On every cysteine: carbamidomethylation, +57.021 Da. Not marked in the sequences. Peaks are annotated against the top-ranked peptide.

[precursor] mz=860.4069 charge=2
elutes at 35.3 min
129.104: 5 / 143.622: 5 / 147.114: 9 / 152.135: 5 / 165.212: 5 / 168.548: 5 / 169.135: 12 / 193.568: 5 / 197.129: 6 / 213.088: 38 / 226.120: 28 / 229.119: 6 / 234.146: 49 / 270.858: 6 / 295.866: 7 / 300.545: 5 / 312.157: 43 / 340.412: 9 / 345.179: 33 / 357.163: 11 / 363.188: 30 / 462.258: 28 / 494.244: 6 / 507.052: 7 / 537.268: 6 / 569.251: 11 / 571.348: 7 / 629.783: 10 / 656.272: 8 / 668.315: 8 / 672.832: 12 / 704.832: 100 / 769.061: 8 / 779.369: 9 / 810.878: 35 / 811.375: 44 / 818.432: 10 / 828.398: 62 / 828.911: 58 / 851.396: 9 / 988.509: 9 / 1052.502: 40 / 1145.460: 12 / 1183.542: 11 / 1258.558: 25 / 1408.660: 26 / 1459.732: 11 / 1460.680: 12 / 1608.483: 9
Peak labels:
m/z 129.104: y1-H2O+
m/z 147.114: y1+
m/z 169.135: a2+
m/z 197.129: b2+
m/z 213.088: internal PD
m/z 226.120: internal PQ
m/z 229.119: internal VE
m/z 234.146: y2+
m/z 312.157: b3+
m/z 345.179: y3-H2O+
m/z 357.163: internal PQM
m/z 363.188: y3+
m/z 462.258: y4+
m/z 537.268: b5+
m/z 656.272: internal PDPQMS
m/z 668.315: b6+
m/z 672.832: y12-CH4SO++
m/z 704.832: y12++
m/z 810.878: y14++
m/z 811.375: y14++ iso1
m/z 818.432: y7+
m/z 851.396: precursor-H2O++
m/z 1052.502: y9+
m/z 1145.460: b10+
m/z 1183.542: y10+
m/z 1258.558: b11+
m/z 1408.660: y12+
Proposed peptide: VPDPQMSM[Oxidation]ENLVESK
Confidence: 99%
Calculated monoisotopic mass: 1718.7855 Da; Error: +8.0 ppm; Backbone bonds with an ion: 11 of 14; Protein's organism: Homo sapiens; Neutral mass: 1718.799 Da; Order not shown by the fragments: P4-Q5, S7-M8, E9-N10

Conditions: Source organism: Homo sapiens. Digestion was done with trypsin. Note that fragmentation was by HCD.